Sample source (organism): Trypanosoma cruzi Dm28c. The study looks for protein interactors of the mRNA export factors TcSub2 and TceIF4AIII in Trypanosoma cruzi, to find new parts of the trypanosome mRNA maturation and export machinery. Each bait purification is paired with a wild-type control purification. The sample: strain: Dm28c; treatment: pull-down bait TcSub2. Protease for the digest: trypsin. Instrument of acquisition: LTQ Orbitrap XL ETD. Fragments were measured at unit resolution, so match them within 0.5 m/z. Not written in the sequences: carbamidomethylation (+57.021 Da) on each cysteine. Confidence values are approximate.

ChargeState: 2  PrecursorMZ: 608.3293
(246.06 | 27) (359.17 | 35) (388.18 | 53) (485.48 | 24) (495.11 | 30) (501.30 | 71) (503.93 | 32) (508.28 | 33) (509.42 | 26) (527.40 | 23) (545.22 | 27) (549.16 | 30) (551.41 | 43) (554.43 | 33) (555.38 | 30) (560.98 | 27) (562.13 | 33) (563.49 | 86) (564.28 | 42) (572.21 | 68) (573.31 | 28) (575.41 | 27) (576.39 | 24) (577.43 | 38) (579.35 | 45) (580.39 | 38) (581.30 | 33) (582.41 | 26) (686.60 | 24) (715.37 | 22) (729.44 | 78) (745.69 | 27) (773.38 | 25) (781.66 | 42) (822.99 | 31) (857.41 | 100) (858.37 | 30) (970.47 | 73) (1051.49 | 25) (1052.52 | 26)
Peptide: NMLQEVLNVR
Est. probability: 0.99
Close rivals: n/a
PTMs: none | Elemental formula: C51H90N16O16S | Precursor mass error: -0.1 ppm | Backbone bonds with an ion: 6 of 9 | Protein match: Leishmanolysin-like peptidase (C4B63_45g202, A0A2V2V9V8) | Precursor neutral mass: 1214.644 Da
Annotated peaks: 388.18 -> y3+ +NVR | 501.30 -> y4+ +L | 729.44 -> y6+ +EV | 857.41 -> y7+ +Q | 970.47 -> y8+ +L | 551.41 -> y9++ +M | 246.06 -> b2+ +NM | 359.17 -> b3+ +L | 715.37 -> b6+ +QEV | 858.37 -> y7+ isotope